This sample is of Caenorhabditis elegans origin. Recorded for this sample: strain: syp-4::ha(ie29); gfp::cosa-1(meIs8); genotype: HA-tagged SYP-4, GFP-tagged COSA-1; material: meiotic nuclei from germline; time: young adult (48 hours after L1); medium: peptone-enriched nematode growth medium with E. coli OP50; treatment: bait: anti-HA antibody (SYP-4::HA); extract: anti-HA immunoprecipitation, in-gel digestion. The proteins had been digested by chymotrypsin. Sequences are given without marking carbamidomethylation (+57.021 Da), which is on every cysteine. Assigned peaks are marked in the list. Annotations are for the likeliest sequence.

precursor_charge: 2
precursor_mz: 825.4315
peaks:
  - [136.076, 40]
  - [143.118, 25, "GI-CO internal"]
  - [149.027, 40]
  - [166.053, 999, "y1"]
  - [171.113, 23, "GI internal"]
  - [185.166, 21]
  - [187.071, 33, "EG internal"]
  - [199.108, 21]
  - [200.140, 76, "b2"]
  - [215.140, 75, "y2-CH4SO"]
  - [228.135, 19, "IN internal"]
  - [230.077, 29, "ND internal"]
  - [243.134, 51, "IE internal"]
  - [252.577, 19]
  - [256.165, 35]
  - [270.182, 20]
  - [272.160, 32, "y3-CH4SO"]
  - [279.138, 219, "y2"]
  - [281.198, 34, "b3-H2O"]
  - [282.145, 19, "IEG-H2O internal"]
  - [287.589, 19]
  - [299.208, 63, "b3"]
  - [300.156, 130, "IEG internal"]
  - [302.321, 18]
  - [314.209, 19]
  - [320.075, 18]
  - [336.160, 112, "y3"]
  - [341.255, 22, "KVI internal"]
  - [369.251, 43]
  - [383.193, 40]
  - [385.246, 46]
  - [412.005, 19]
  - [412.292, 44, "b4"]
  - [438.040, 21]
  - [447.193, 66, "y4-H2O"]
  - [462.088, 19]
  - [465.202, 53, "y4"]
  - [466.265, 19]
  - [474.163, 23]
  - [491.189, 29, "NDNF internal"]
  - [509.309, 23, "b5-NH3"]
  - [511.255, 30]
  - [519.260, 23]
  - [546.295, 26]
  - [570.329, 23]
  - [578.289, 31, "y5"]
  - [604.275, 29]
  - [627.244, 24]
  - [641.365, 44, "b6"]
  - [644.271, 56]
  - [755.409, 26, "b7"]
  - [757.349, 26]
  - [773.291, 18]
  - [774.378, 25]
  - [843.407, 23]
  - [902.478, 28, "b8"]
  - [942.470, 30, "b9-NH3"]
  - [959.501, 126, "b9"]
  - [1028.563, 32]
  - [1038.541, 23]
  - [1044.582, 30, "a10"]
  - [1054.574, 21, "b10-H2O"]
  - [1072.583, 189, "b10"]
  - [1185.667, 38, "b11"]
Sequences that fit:
- AKVINDNFGIIEGLM(+15.99) (confidence 99%)
Modifications: oxidation on M15
Intensity explained: 76%
Bond coverage: 12 of 14
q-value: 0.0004
Specificity: one end was not made by the enzyme